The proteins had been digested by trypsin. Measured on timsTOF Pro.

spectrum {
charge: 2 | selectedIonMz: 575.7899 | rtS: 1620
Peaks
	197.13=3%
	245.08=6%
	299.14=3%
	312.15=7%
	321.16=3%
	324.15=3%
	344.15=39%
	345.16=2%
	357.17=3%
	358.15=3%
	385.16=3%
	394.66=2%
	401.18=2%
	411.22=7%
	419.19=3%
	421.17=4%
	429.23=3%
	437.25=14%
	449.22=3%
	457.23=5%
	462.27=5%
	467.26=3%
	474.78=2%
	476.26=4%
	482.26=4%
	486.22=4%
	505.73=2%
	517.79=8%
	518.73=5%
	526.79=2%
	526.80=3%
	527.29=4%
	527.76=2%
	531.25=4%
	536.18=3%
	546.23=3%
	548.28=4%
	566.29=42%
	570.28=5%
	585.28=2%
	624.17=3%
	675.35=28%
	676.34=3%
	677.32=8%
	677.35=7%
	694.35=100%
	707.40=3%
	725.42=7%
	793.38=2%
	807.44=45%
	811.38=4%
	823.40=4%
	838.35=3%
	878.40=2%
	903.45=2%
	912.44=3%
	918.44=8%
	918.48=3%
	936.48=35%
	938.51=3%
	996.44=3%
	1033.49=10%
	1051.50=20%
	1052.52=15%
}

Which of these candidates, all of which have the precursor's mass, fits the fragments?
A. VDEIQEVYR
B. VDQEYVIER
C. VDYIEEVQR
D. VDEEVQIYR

(A)
How many b and y ions does each candidate match? 9 for A, 2 for B, 2 for C and 4 for D.

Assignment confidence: confident
Peak identities: y5 (694.35), y6 (807.44), y4 (566.29), b3 (344.15), y7 (936.48), y8 (1051.50), y3 (437.25), y8-H2O (1033.49), y5-NH3 (677.32), int(DE) (245.08), b4 (457.23), int(DEIQ) (486.22), y4-H2O (548.28), y2-NH3 (321.16), y5-H2O (676.34), y7-H2O (918.48), a4 (429.23), b5 (585.28)